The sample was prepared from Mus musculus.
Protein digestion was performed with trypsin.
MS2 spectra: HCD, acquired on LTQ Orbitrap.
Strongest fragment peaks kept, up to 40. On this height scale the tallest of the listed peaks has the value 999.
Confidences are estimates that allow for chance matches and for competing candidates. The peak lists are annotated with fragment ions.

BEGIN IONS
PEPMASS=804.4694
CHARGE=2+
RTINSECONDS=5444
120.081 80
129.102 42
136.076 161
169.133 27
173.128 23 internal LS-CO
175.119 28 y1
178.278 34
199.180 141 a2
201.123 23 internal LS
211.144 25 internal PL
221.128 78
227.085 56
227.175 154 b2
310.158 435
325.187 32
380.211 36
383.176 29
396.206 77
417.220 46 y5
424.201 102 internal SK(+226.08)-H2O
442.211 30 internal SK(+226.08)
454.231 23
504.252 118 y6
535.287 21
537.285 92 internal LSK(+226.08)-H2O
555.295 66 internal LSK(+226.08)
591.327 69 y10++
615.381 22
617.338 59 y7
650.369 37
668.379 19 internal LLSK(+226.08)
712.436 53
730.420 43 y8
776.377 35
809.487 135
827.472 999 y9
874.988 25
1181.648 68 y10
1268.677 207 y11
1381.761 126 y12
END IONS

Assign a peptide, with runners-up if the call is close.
{"ILLSK(+226.08)PLLSGGAGR": "highly likely"}

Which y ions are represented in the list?
y1, y5, y6, y7, y8, y9, y10, y11 and y12.